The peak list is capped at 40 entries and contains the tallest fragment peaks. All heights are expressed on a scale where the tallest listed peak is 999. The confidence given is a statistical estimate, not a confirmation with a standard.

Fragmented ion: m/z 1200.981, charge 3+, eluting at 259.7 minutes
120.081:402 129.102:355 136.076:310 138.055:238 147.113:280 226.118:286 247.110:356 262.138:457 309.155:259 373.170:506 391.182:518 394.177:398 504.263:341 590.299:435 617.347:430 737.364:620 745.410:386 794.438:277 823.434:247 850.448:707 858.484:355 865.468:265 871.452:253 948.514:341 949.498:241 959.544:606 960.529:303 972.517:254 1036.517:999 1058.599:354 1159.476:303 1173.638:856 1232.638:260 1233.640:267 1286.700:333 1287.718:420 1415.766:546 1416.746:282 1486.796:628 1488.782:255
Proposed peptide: VM(+15.99)FPVFLGEPVSPQTLAATLAELDVTLQLLEDK [0.99]
Chemical formula: C165H266N36O51S | Calculated monoisotopic mass: 3599.9048 Da | Explained intensity: 77% | Protein: Glutathione S-transferase theta-1 (GSTT1, P30711) | Position in protein: 118-150 | Organism: Homo sapiens | Precursor neutral mass: 3599.921 Da
Peaks accounted for: immonium F 120.081, y1-H2O+ 129.102, y1+ 147.113, int PQ 226.118, b2+ 247.110, y2+ 262.138, y3-H2O+ 373.170, y3+ 391.182, b3+ 394.177, y4+ 504.263, b5+ 590.299, y5+ 617.347, b6+ 737.364, y6+ 745.410, b7+ 850.448, y7+ 858.484, y8+ 959.544, b9-CH4SO+ 972.517, b9+ 1036.517, y9+ 1058.599, y10+ 1173.638, b11+ 1232.638, b11+ isotope 1233.640, y11+ 1286.700, y12+ 1415.766, b13+ 1416.746, y13+ 1486.796

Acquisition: Species: Homo sapiens. Sample details: material: cell line; strain: KURAMOCHI. Proteolysis: trypsin. The method of fragmentation was HCD.